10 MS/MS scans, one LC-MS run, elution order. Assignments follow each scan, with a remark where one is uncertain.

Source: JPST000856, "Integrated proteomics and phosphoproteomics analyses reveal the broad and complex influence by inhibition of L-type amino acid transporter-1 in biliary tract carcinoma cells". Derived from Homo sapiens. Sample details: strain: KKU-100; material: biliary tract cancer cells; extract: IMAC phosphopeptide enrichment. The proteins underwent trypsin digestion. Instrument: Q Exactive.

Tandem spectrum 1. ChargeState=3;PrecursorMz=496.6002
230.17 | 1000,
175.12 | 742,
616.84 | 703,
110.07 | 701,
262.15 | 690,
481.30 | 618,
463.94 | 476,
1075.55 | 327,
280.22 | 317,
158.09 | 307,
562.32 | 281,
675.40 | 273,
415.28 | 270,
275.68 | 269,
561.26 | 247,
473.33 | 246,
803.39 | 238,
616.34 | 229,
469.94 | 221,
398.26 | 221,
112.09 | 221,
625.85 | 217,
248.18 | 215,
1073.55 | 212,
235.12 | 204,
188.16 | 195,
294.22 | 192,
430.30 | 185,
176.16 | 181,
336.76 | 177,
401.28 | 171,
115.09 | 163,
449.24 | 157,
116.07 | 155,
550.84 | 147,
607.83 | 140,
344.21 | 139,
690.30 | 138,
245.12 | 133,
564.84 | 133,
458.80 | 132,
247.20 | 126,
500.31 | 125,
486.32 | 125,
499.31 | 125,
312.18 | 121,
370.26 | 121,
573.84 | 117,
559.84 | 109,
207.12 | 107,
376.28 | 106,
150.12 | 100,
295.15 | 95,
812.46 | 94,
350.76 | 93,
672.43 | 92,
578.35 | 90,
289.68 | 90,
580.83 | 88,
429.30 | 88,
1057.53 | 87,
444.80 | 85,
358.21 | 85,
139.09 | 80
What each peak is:
ion	m/z
y1 +R	175.12
y2 +S	262.15
b1^2+ +[TMT6plex]-K[TMT6plex]	294.22
b2^2+ +L	350.76
b3^2+ +E	415.28
b4^2+ +S	458.80
y1-NH3	158.09
y2-NH3	245.12
y5-H3PO4	561.26
y6-H3PO4	690.30
y7-H3PO4	803.39
b5-H3PO4^2+	500.31
b6-H3PO4^2+	564.84
precursor-H3PO4^3+	463.94
imm(R-NH3)	112.09
cleaved tag	230.17
Peptide: [TMT6plex]-K[TMT6plex]LEST[Phospho]ESR [good, 85%]; [TMT6plex]-K[TMT6plex]LES[Phospho]TESR [speculative, 5%]
Same sequence; the site is what is uncertain.
Calculated monoisotopic mass: 1486.7798 Da | Precursor mass error: -0.7 ppm | Bonds covered: 6 of 7 | From protein: Prelamin-A/C (LMNA, P02545) | Protein's organism: Homo sapiens | Neutral mass: 1486.779 Da

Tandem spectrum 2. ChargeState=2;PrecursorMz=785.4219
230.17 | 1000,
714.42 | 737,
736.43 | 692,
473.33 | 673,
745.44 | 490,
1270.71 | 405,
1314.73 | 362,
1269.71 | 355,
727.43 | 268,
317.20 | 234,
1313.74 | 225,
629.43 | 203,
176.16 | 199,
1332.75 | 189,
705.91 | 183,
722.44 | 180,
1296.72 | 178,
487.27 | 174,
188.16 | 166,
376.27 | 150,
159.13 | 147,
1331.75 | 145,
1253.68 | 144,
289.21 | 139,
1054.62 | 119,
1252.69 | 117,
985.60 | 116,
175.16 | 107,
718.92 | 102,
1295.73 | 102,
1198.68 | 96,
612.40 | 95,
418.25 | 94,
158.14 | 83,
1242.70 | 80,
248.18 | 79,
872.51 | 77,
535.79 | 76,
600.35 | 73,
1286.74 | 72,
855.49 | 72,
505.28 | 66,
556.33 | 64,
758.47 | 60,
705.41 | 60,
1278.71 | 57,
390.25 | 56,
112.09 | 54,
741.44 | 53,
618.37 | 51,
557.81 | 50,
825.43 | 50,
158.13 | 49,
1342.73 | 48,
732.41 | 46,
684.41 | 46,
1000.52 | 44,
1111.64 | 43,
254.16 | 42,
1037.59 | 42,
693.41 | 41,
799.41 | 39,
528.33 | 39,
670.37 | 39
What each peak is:
ion	m/z
y1 +K[TMT6plex]	376.27
y2 +P	473.33
y3 +R	629.43
y4 +E	758.47
y5 +N	872.51
y6 +L	985.60
b1 +[TMT6plex]-S	317.20
b2 +T	418.25
y3-NH3	612.40
y4-NH3	741.44
y5-NH3	855.49
y7-H3PO4	1054.62
b3-H3PO4	487.27
b4-H3PO4	600.35
a1	289.21
a2	390.25
precursor-H3PO4^2+	736.43
imm(R-NH3)	112.09
cleaved tag	230.17
Peptide: [TMT6plex]-STS[Phospho]LNERPK[TMT6plex] [firm, 98%]
Calculated monoisotopic mass: 1568.8329 Da | Precursor mass error: -2.3 ppm | Bonds covered: 8 of 8 | From protein: Tuberin (TSC2, P49815) | Protein's organism: Homo sapiens | Neutral mass: 1568.829 Da

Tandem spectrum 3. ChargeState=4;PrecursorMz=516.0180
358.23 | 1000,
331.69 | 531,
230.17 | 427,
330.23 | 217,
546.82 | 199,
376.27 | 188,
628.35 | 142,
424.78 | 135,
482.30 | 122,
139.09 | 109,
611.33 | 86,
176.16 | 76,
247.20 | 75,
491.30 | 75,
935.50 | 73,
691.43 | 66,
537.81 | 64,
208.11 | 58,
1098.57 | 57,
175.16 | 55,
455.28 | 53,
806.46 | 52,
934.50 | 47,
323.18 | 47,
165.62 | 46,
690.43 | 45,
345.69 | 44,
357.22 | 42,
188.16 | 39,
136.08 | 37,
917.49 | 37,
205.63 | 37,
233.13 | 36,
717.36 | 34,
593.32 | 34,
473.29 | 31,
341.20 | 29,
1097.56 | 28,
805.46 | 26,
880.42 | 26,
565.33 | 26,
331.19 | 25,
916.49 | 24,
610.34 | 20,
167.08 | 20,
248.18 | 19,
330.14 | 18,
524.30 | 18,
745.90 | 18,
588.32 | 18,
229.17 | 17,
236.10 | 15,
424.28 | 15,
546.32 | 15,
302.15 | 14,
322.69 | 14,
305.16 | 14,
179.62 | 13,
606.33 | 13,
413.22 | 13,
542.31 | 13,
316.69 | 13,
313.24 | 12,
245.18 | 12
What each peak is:
ion	m/z
y1 +K[TMT6plex]	376.27
y2 +D	491.30
y3^2+ +K[TMT6plex]	424.78
y4^2+ +D	482.30
y5^2+ +E	546.82
y6^2+ +Y	628.35
b1 +[TMT6plex]-Q	358.23
b2 +P	455.28
b3 +S	542.31
y2-H2O	473.29
y5-H2O^2+	537.81
b3-H2O	524.30
b4-H3PO4	611.33
a1	330.23
int(DK[TMT6plex]D)	588.32
int(EDK[TMT6plex]D)	717.36
imm(Y)	136.08
cleaved tag	230.17
Peptide: [TMT6plex]-QPSS[Phospho]PYEDK[TMT6plex]DK[TMT6plex] [good, 95%]
Calculated monoisotopic mass: 2060.0436 Da | Precursor mass error: -0.3 ppm | Bonds covered: 9 of 10 | From protein: Serine/arginine repetitive matrix protein 2 (SRRM2, Q9UQ35) | Protein's organism: Homo sapiens | Neutral mass: 2060.043 Da

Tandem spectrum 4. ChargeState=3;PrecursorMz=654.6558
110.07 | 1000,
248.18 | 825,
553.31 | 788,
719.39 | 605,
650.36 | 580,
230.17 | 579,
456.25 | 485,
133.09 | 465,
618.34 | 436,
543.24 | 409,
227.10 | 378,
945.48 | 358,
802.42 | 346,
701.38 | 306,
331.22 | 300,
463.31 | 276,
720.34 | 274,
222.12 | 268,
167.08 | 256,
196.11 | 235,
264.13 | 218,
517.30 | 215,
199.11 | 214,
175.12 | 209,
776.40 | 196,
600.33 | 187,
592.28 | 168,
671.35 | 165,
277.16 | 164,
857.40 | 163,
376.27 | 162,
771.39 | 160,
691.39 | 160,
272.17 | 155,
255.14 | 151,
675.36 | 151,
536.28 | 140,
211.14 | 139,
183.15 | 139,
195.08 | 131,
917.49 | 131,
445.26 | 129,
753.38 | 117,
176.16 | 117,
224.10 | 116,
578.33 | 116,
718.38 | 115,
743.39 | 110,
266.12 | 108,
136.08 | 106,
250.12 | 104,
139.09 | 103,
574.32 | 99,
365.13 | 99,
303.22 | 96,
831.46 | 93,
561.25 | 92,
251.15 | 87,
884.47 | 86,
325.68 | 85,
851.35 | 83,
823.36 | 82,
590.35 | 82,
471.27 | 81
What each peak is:
ion	m/z
y1 +R	175.12
y2 +P	272.17
y4 +PS	456.25
y5 +P	553.31
y5^2+	277.16
y6 +P	650.36
y6^2+	325.68
b1 +[TMT6plex]-T	331.22
b2 +W	517.30
b3 +T	618.34
b4 +T	719.39
b6 +PE	945.48
y2-NH3	255.14
y5-NH3	536.28
b3-H2O	600.33
b4-H2O	701.38
a1	303.22
a3	590.35
a4	691.39
a6	917.49
cleaved tag	230.17
Peptide: [TMT6plex]-TWTTPEVTS[Phospho]PPPSPR [good, 85%]; [TMT6plex]-TWTTPEVT[Phospho]SPPPSPR [speculative, 15%]
Same sequence; the site is what is uncertain.
Calculated monoisotopic mass: 1960.9498 Da | Precursor mass error: -2.2 ppm | Bonds covered: 10 of 14 | From protein: Rab9 effector protein with kelch motifs (RABEPK, Q7Z6M1) | Protein's organism: Homo sapiens | Neutral mass: 1960.946 Da

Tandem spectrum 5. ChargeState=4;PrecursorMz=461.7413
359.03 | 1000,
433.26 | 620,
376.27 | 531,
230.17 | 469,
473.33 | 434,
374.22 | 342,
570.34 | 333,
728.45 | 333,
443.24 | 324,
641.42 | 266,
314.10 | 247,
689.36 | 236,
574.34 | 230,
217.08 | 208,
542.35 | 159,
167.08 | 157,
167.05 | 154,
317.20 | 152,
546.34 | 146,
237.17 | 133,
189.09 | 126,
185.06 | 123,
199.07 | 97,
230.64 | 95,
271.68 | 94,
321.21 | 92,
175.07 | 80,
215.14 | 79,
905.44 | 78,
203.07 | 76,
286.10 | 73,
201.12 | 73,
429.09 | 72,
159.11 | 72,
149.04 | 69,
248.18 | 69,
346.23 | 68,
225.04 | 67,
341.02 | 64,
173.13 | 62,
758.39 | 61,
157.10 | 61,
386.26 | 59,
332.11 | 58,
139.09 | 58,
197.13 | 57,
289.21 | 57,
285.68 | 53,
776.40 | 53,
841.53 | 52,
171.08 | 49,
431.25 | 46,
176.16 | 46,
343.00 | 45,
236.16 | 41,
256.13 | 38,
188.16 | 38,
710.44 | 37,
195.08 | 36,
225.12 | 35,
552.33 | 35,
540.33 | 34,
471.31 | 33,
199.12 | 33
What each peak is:
ion	m/z
y1 +K[TMT6plex]	376.27
y2 +P	473.33
y2^2+	237.17
b1 +[TMT6plex]-S	317.20
b2 +G	374.22
b4 +SL	574.34
b5 +D	689.36
b6 +S	776.40
b7 +E	905.44
y3-H3PO4	542.35
y3-H3PO4^2+	271.68
y4-H3PO4	641.42
y4-H3PO4^2+	321.21
y5-H3PO4	728.45
y6-H3PO4	841.53
b3-H2O	443.24
b6-H2O	758.39
a1	289.21
a2	346.23
a3	433.26
a4	546.34
int(SL-CO)	173.13
int(DS-CO)	175.07
int(DS-H2O)	185.06
int(SE-CO)	189.09
int(SE-H2O)	199.07
int(SL)	201.12
int(DS)	203.07
int(SE)	217.08
int(DSE-H2O)	314.10
int(DSE)	332.11
cleaved tag	230.17
Peptide: [TMT6plex]-SGSLDSELSVS[Phospho]PK[TMT6plex] [firm, 99%]
Calculated monoisotopic mass: 1842.9382 Da | Precursor mass error: -1.1 ppm | Bonds covered: 8 of 12 | From protein: A-kinase anchor protein 13 (AKAP13, Q12802) | Protein's organism: Homo sapiens | Neutral mass: 1842.936 Da

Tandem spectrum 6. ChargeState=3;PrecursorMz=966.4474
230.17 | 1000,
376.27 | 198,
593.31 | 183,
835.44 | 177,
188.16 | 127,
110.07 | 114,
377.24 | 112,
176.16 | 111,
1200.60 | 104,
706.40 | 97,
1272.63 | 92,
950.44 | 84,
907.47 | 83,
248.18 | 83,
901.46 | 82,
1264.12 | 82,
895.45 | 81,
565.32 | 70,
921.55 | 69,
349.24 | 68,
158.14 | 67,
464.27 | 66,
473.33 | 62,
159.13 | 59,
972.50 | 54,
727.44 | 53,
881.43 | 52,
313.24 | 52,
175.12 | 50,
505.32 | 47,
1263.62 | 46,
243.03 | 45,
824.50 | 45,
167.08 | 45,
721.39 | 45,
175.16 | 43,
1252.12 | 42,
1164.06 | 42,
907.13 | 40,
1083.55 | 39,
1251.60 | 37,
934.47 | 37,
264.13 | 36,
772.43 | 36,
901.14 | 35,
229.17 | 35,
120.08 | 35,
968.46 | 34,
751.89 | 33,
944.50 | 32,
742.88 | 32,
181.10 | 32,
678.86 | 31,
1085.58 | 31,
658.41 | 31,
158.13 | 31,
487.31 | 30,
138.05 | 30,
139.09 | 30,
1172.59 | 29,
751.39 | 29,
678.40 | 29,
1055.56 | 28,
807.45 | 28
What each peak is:
ion	m/z
y1 +K[TMT6plex]	376.27
y2 +E	505.32
y4 +SE	721.39
y5 +C[Carbamidomethyl]	881.43
b1 +[TMT6plex]-F	377.24
b2 +S	464.27
b3 +E	593.31
b4 +L	706.40
b5 +E	835.44
b6 +H	972.50
b7 +L	1085.58
b8 +D	1200.60
b9^2+ +R	678.86
y2-H2O	487.31
y6-H3PO4	950.44
a1	349.24
a3	565.32
a4	678.40
a5	807.45
a6	944.50
imm(H)	110.07
imm(F)	120.08
cleaved tag	230.17
Peptide: [TMT6plex]-FSELEHLDRLS[Phospho]GRS[Phospho]C[Carbamidomethyl]SEEK[TMT6plex] [good, 95%]
Calculated monoisotopic mass: 2896.3233 Da | Precursor mass error: -1.0 ppm | Bonds covered: 13 of 18 | From protein: TGF-beta receptor type-2 (TGFBR2, P37173) | Protein's organism: Homo sapiens | Neutral mass: 2896.320 Da

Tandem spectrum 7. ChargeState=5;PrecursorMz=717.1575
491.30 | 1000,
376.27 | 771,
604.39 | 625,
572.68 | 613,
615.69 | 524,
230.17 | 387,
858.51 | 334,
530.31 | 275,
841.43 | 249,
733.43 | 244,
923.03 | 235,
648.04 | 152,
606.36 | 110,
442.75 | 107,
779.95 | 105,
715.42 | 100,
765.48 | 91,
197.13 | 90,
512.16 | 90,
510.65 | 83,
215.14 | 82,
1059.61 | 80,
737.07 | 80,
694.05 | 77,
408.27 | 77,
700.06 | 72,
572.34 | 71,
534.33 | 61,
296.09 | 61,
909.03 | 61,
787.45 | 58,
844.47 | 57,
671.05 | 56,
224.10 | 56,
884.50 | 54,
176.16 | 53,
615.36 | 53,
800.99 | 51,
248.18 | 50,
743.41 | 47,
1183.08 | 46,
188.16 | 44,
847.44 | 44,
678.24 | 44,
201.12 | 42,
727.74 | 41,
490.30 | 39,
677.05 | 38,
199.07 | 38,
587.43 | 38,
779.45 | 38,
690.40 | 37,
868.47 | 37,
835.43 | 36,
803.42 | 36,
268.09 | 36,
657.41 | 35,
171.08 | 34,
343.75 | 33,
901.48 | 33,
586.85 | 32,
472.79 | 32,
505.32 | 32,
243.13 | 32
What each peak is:
ion	m/z
y1 +K[TMT6plex]	376.27
y2 +D	491.30
y3 +I	604.39
y4 +E	733.43
b1 +[TMT6plex]-K[TMT6plex]	587.43
b2^2+ +V	343.75
b3^2+ +E	408.27
b4^2+ +E	472.79
b5 +D	1059.61
b5^2+	530.31
b6^2+ +L	586.85
b7^2+ +K[TMT6plex]	765.48
b7^3+	510.65
b8^2+ +A	800.99
b8^3+	534.33
b9^2+ +D	858.51
b9^3+	572.68
b10^2+ +E	923.03
b10^3+	615.69
b11^3+ +P	648.04
b12^3+ +S	677.05
y4-H2O	715.42
int(LE-CO)	215.14
int(LE)	243.13
int(DLK[TMT6plex]A)	657.41
cleaved tag	230.17
Peptide: [TMT6plex]-K[TMT6plex]VEEDLK[TMT6plex]ADEPSS[Phospho]EES[Phospho]DLEIDK[TMT6plex] [tentative, 45%]; [TMT6plex]-K[TMT6plex]VEEDLK[TMT6plex]ADEPS[Phospho]SEES[Phospho]DLEIDK[TMT6plex] [speculative, 35%]; [TMT6plex]-K[TMT6plex]VEEDLK[TMT6plex]ADEPS[Phospho]S[Phospho]EESDLEIDK[TMT6plex] [speculative, 15%]
Same sequence; the site is what is uncertain.
Neutral mass: 3580.751 Da

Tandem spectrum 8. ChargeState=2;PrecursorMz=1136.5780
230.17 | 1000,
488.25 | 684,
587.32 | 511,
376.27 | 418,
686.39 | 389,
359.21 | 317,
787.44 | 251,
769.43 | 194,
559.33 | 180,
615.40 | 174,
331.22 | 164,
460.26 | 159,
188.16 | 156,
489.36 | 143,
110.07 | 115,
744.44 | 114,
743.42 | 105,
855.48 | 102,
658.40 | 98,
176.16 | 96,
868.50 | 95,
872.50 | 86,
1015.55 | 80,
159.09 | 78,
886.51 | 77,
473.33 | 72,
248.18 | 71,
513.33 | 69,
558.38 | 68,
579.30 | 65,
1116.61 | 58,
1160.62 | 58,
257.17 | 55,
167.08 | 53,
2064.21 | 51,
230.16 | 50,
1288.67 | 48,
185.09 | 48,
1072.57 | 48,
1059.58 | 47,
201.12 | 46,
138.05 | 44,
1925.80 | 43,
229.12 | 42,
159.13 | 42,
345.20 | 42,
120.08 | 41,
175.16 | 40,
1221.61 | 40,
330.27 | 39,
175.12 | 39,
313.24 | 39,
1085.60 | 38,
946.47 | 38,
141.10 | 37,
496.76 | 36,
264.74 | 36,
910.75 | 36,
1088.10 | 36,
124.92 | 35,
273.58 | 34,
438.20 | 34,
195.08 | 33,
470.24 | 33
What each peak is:
ion	m/z
y1 +K[TMT6plex]	376.27
y2 +L	489.36
b1 +[TMT6plex]-E	359.21
b2 +E	488.25
b3 +V	587.32
b4 +V	686.39
b5 +T	787.44
b6 +V	886.51
b7 +E	1015.55
y3-H3PO4	558.38
y4-H3PO4	615.40
y5-H3PO4	744.44
y6-H3PO4	872.50
y9-H3PO4	1288.67
b2-H2O	470.24
b5-H2O	769.43
b6-H2O	868.50
a1	331.22
a2	460.26
a3	559.33
a4	658.40
int(VT)	201.12
int(EV)	229.12
imm(W)	159.09
cleaved tag	230.17
Peptide: [TMT6plex]-EEVVTVETWQEGS[Phospho]LK[TMT6plex] [firm, 99%]
Calculated monoisotopic mass: 2271.1441 Da | Precursor mass error: -1.2 ppm | Bonds covered: 9 of 14 | From protein: Glutathione S-transferase P (GSTP1, P09211) | Protein's organism: Homo sapiens | Neutral mass: 2271.141 Da

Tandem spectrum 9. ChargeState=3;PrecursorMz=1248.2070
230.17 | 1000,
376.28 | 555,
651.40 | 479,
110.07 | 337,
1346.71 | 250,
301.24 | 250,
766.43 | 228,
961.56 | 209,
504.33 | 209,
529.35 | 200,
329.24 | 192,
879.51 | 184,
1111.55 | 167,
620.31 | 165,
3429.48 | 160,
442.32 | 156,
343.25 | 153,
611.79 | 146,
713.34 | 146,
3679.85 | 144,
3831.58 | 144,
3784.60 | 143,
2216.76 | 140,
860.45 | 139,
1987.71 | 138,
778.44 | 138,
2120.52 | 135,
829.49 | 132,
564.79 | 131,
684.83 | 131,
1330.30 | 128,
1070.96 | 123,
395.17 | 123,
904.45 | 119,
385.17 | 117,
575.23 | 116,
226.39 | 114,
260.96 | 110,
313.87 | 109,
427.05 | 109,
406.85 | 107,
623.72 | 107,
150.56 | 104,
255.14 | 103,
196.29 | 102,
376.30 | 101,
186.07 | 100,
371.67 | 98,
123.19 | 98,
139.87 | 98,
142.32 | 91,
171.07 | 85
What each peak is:
ion	m/z
y1 +K[TMT6plex]	376.28
y2 +Q	504.33
y3 +F	651.40
y4 +D	766.43
y5 +I	879.51
b1 +[TMT6plex]-V	329.24
b2 +L	442.32
b3 +S	529.35
b6 +GNC[Carbamidomethyl]	860.45
b8 +NH	1111.55
b9^2+ +Q	620.31
b10^2+ +E	684.83
b11^2+ +G	713.34
b9-NH3^2+	611.79
a1	301.24
int(HQE)	395.17
imm(H)	110.07
cleaved tag	230.17
Peptide: [TMT6plex]-VLSGNC[Carbamidomethyl]NHQEGTSS[Phospho]DDELPS[Phospho]AEM[Oxidation]IDFQK[TMT6plex] [speculative, 25%]; [TMT6plex]-VLSGNC[Carbamidomethyl]NHQEGTS[Phospho]SDDELPS[Phospho]AEM[Oxidation]IDFQK[TMT6plex] [speculative, 20%]; [TMT6plex]-VLSGNC[Carbamidomethyl]NHQEGTS[Phospho]S[Phospho]DDELPSAEM[Oxidation]IDFQK[TMT6plex] [speculative, 15%]; [TMT6plex]-VLSGNC[Carbamidomethyl]NHQEGT[Phospho]SSDDELPS[Phospho]AEM[Oxidation]IDFQK[TMT6plex] [speculative, 10%]; none of these [speculative, 30%]
Same sequence; the site is what is uncertain.
Neutral mass: 3741.599 Da

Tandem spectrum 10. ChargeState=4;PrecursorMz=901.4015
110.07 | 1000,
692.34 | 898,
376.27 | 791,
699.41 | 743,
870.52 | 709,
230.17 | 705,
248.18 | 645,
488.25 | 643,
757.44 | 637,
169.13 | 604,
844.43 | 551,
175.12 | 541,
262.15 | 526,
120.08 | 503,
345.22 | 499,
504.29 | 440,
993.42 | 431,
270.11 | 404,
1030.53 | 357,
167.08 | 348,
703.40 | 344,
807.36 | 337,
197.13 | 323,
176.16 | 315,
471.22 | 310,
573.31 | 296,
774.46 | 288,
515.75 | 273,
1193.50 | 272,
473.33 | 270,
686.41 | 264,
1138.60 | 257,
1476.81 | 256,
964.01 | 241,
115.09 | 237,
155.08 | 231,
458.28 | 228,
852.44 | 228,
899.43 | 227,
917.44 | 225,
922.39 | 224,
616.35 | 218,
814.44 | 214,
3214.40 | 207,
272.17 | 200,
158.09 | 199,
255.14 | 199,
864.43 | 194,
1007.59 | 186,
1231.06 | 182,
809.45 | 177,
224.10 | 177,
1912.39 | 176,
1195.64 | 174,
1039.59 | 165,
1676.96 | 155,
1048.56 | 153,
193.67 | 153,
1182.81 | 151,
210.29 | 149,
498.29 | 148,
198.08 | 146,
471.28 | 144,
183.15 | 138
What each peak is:
ion	m/z
y1 +R	175.12
y2 +S	262.15
y4 +PE	488.25
y6 +GF	692.34
y7 +D	807.36
y8 +D	922.39
y9 +A	993.42
y11 +AE	1193.50
b4	686.41
b5 +A	757.44
b6 +L	870.52
b7 +H	1007.59
b7^2+	504.29
b11^2+	703.40
y1-NH3	158.09
y4-NH3	471.22
int(PGD)	270.11
imm(H)	110.07
imm(F)	120.08
cleaved tag	230.17
Peptide: [TMT6plex]-SQLQALHIGLDSSS[Phospho]IGS[Phospho]GPGDAEADDGFPESR [speculative, 15%]; [TMT6plex]-SQLQALHIGLDSS[Phospho]S[Phospho]IGSGPGDAEADDGFPESR [speculative, 15%]; [TMT6plex]-SQLQALHIGLDSS[Phospho]SIGS[Phospho]GPGDAEADDGFPESR [speculative, 15%]; [TMT6plex]-SQLQALHIGLDS[Phospho]SS[Phospho]IGSGPGDAEADDGFPESR [speculative, 15%]; none of these [tentative, 40%]
Same sequence; the site is what is uncertain.
Neutral mass: 3601.577 Da